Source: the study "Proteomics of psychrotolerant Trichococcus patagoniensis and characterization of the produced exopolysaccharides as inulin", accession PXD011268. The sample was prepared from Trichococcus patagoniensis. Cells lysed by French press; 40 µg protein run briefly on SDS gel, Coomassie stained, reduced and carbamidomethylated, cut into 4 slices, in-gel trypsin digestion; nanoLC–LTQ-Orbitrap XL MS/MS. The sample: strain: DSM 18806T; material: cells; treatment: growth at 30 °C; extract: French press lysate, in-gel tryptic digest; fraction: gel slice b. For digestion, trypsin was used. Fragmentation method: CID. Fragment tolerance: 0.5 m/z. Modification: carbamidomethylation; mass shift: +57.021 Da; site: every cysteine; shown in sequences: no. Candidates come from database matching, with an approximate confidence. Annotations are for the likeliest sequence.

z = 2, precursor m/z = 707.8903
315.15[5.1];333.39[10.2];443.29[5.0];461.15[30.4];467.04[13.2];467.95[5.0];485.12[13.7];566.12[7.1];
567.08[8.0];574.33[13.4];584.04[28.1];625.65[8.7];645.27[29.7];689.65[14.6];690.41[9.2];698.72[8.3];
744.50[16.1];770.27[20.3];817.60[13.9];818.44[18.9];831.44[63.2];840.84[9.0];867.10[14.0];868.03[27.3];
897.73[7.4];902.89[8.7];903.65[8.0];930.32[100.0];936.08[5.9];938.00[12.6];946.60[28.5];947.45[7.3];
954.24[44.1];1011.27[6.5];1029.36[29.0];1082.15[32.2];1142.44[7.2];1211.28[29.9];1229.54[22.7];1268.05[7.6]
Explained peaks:
ion	m/z
y4+	461.15
y5+	574.33
y6+	645.27
y7+	831.44
y8+	930.32
y9+	1029.36
y10+	1142.44
y11+	1229.54
b5+	485.12
b6+	584.04
b7+	770.27
b9+	954.24
y3-H2O+	315.15
y9-H2O+	1011.27
b5-H2O+	467.04
b6-H2O+	566.12
b6-NH3+	567.08
precursor-H2O++	698.72
b5-H2O+ isotope	467.95
Peptide: GQSLVVWALQEGK
Reliability: 0.99
Modified residues: none | Precursor mass error: +3.1 ppm | Explained intensity: 61% | Backbone bonds with an ion: 8 of 12 | Protein match: Glutamate synthase (NADH) small subunit (C8U37_10540, A0A2T5IMU9) | Taxon: Trichococcus patagoniensis | Measured neutral mass: 1413.766 Da